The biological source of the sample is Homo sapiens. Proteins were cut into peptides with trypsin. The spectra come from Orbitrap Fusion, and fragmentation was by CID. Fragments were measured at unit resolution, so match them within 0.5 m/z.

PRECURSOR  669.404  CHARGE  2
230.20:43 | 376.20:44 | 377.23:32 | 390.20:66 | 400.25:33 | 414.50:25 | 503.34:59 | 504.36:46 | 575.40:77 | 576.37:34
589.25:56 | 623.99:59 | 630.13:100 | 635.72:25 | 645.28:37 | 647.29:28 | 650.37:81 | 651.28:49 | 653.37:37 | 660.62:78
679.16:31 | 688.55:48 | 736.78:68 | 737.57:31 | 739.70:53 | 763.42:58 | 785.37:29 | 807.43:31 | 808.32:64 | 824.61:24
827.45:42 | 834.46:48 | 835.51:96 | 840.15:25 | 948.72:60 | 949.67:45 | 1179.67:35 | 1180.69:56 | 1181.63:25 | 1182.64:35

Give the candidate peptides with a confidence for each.
[+229.1629]-C[+57.0215]LFIAQK[+229.1629]
Reliability: confident
Close rivals: n/a

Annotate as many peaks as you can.
376.20,y1
390.20,b1
503.34,b2
504.36,y2
575.40,y3
576.37,y3 M+1
650.37,b3
660.62,precursor-H2O²⁺
688.55,y4
763.42,b4
834.46,b5
835.51,y5
948.72,y6
949.67,y6 M+1

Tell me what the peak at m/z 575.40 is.
The signal at m/z 575.40 is annotated y3: the last 3 residues (AQK), charge 1+.

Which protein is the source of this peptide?
Protein mono-ADP-ribosyltransferase PARP14 (PARP14, Q460N5), residues 557 to 563.